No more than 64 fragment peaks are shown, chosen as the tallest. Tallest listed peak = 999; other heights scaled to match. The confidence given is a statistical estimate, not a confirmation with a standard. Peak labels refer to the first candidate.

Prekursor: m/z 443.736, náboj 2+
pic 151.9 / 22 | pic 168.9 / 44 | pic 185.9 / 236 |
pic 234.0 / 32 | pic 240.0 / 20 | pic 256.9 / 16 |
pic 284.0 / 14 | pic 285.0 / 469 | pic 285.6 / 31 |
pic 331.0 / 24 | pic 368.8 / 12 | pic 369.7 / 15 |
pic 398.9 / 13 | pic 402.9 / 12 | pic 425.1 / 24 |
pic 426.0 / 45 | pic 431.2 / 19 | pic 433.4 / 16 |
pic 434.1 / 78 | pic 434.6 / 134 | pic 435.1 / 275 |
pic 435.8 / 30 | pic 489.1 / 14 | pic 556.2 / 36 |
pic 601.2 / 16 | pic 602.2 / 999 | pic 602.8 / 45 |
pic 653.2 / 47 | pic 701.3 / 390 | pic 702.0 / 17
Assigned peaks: y2 +SK at 234.0, y6 at 602.2, y7 +V at 701.3, b2 +GQ at 185.9, b3 +V at 285.0, b7 at 653.2, b2-NH3 at 168.9, prec-H2O^2 at 434.6
Candidate peptides:
* GQVPDGVSK: 50%
Precursor neutral mass: 885.457 Da

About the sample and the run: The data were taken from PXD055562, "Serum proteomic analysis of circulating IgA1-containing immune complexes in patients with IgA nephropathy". The sample analysed here came from Homo sapiens. Recorded for this sample: material: blood serum; extract: IgA1 immune complex fraction. Digestion enzyme: trypsin. Analysis was carried out on LTQ Orbitrap Velos. MS2 resolution: low (0.5 m/z tolerance).